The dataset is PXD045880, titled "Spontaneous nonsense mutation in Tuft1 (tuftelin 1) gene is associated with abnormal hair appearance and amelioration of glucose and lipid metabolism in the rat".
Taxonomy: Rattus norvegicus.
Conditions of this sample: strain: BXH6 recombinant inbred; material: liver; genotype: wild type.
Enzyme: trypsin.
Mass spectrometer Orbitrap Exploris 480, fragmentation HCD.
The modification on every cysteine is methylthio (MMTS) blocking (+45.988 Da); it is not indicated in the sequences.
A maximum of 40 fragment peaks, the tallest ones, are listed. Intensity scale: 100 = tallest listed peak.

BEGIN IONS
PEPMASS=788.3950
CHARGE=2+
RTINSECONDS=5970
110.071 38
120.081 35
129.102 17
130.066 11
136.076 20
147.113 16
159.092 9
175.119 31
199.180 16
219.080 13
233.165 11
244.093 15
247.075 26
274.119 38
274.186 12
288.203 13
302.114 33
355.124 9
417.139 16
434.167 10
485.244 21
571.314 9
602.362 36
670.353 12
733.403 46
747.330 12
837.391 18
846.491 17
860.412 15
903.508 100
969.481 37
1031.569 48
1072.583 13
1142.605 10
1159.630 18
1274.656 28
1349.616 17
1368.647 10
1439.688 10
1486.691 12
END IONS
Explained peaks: {"159.092": "Imm-W", "175.119": "y1", "219.080": "int. MS", "244.093": "int. DQ", "274.119": "a2", "288.203": "y2", "302.114": "b2", "417.139": "b3", "571.314": "y10-H2O²⁺", "602.362": "y5", "733.403": "y6", "846.491": "y7", "903.508": "y8", "1031.569": "y9", "1142.605": "y10-NH3", "1159.630": "y10", "1274.656": "y11"}
Rank 1: DWDQQGLMSQVLR
ID confidence: fairly high
Modified residues: none
Chemical formula: C67H106N20O22S
Calculated monoisotopic mass: 1574.7511 Da
Explained intensity: 55%
Order not shown by the fragments: D1-W2, S9-V11